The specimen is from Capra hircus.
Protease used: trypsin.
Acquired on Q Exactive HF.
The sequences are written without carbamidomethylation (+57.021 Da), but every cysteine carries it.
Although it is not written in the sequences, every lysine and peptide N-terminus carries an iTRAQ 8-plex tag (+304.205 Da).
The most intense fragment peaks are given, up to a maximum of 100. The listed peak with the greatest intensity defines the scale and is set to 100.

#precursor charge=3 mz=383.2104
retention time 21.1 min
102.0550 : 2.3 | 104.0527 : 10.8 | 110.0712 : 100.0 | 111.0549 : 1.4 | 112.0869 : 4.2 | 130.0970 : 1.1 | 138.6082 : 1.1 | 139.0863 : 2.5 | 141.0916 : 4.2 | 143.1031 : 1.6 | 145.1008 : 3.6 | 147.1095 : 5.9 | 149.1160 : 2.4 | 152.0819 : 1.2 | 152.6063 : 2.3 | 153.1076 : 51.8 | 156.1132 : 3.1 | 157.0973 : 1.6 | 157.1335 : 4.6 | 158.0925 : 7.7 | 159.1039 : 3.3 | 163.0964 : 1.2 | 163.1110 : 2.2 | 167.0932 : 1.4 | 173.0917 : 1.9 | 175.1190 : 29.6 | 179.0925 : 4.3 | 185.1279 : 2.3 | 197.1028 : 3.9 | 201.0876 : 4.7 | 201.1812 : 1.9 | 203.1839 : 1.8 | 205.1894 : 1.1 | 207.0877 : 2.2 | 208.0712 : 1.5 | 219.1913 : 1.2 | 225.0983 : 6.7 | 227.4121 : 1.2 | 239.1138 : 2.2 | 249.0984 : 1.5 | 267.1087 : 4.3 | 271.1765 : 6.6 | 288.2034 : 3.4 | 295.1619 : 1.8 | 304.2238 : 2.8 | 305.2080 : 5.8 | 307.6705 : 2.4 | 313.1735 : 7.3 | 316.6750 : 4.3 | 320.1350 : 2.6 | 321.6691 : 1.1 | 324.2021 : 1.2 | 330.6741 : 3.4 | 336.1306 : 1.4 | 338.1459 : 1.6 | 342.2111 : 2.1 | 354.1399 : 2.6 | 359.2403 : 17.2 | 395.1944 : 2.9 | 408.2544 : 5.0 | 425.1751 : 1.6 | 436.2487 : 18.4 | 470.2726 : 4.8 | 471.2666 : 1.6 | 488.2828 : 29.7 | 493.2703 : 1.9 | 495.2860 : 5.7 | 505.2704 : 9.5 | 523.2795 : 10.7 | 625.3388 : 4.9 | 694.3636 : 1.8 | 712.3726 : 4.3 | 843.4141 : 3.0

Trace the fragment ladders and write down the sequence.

Converting the precursor at m/z 383.2104 (3+) to neutral mass gives 1146.609 Da.

y series from the C-terminal end, starting value H2O + H+ (19.018):
y1 175.1190: +156.1012 = R
y2 288.2034: +113.0844 = L/I
y3 359.2403: +71.0369 = A
y4 488.2828: +129.0425 = E
y5 625.3388: +137.0560 = H
y6 712.3726: +87.0338 = S
The gap from the last y ion to the whole peptide (MH+) is 435.24, which corresponds to M with the terminal +304.21

Series: b; read from: N-terminus; start: a proton (1.007):
b1 436.2487: +435.2414 = M with the terminal +304.21
b2 523.2795: +87.0308 = S

Matched peptide: MSHEALR. Calculated mass: 1146.612 Da. The ladders do not distinguish L from I.

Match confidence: 99%
Fragment annotation:
| m/z | ion |
|---|---|
| 110.07 | H immonium |
| 488.28 | y4+ |
| 175.12 | y1+ |
| 436.25 | b1+ |
| 359.24 | y3+ |
| 104.05 | M immonium |
| 523.28 | b2+ |
| 505.27 | b2-H2O+ |
| 158.09 | y1-NH3+ |
| 313.17 | y5++ |
| 225.10 | int(SH) |
| 271.18 | y2-NH3+ |
| 495.29 | a2+ |
| 408.25 | a1+ |
| 625.34 | y5+ |
| 470.27 | y4-H2O+ |
| 201.09 | int(EA) |
| 157.13 | int(AL-CO) |
| 712.37 | y6+ |
| 267.11 | int(HE) |
| 112.09 | R-NH3 immonium |
| 197.10 | int(SH-CO) |
| 288.20 | y2+ |
| 330.67 | b3++ |
| 395.19 | b4++ |
| 320.14 | int(HEA-H2O) |
| 354.14 | int(SHE) |
| 102.06 | E immonium |
| 185.13 | int(AL) |
| 239.11 | int(HE-CO) |
| 207.09 | int(SH-H2O) |
| 342.21 | y3-NH3+ |
| 173.09 | int(EA-CO) |
| 694.36 | y6-H2O+ |
| 425.18 | int(SHEA) |
| 338.15 | int(HEA) |
| 249.10 | int(HE-H2O) |
| 336.13 | int(SHE-H2O) |
| 321.67 | b3-H2O++ |